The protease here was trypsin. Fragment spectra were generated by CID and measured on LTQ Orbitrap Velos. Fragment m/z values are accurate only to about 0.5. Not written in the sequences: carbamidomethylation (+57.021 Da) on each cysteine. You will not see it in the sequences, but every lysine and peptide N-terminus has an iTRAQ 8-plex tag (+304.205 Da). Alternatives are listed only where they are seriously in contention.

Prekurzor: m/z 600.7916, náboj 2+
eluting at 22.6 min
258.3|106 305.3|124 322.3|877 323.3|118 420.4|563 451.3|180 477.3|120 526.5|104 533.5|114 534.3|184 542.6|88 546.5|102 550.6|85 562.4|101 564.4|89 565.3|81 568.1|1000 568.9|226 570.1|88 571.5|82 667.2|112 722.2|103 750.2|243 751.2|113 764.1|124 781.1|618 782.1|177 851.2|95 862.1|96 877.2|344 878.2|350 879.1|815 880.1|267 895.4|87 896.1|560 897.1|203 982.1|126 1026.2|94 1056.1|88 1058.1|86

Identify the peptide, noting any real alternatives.
DNSEEFR (confidence 0.95)

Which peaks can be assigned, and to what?
322.3: y2
420.4: b1
451.3: y3
534.3: b2
667.2: y5
750.2: b4
751.2: b4 13C
781.1: y6
782.1: y6 13C

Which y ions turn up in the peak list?
y2, y3, y5 and y6.

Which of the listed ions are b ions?
b1, b2 and b4.

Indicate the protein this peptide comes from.
Ataxin 2-like (Atxn2l, A0A0G2JYE0, Rattus norvegicus), residues 282 to 288; the same sequence is also encoded elsewhere (other genes: 1).